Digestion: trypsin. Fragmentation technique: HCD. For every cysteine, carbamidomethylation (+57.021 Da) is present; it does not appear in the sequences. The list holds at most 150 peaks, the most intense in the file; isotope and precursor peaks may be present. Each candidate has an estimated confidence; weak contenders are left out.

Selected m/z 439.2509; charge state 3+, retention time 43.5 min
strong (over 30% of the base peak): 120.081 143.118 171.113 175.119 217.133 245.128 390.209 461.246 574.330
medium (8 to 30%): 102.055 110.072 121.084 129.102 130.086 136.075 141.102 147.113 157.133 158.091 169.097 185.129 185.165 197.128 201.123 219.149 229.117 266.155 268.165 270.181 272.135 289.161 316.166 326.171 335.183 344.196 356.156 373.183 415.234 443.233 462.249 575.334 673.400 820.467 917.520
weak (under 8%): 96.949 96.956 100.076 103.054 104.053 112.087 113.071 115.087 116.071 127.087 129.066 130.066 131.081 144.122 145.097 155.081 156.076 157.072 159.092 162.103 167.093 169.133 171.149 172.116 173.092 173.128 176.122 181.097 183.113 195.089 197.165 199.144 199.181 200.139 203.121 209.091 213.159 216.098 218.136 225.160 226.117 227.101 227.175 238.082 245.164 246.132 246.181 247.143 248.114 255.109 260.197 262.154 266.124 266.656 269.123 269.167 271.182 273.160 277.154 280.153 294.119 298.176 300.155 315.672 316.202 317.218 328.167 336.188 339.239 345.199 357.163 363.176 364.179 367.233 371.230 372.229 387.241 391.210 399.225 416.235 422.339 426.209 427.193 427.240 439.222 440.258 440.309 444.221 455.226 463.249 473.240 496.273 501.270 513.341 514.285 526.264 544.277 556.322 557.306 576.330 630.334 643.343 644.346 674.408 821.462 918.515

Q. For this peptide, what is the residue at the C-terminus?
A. R = arginine.

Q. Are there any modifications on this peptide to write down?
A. Modifications to report: none.

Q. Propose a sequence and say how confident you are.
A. AVVEPFVIATNR - very high

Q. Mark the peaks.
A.
102.055  E immonium
112.087  R-NH3 immonium
120.081  F immonium
121.084  F immonium iso1
143.118  a2
144.122  a2 iso1
145.097  int AT-CO
155.081  int AT-H2O
157.133  int IA-CO
158.091  y1-NH3
171.113  b2
171.149  int VV-CO
172.116  b2 iso1
173.092  int AT
175.119  y1
176.122  y1 iso1
185.129  int IA
185.165  int VI-CO
199.144  int VV
201.123  int VE-CO
209.091  int EP-H2O
213.159  int VI
216.098  int TN
217.133  int PF-CO
218.136  int PF-CO iso1
219.149  int FV-CO
227.101  int EP
229.117  int VE
245.128  int PF
246.132  int PF iso1
247.143  int FV
270.181  b3
271.182  b3 iso1
272.135  y2-NH3
289.161  y2
326.171  int VEP
344.196  int PFV
345.199  int PFV iso1
371.230  a4
373.183  y3-NH3
390.209  y3
391.210  y3 iso1
399.225  b4
443.233  y4-H2O
444.221  y4-NH3
461.246  y4
462.249  y4 iso1
463.249  y4 iso2
473.240  int VEPF
496.273  b5
556.322  y5-H2O
557.306  y5-NH3
574.330  y5
575.334  y5 iso1
643.343  b6
644.346  b6 iso1
673.400  y6
674.408  y6 iso1
820.467  y7
917.520  y8
918.515  y8 iso1

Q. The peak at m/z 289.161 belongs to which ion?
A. The ion observed at m/z 289.161 is y2. It represents the last 2 residues (NR), charge 1+.

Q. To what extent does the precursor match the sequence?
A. The deviation from the calculated m/z of 439.2505 is +1.0 ppm.

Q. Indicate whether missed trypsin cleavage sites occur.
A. No, none.

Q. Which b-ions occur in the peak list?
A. b2, b3, b4, b5 and b6.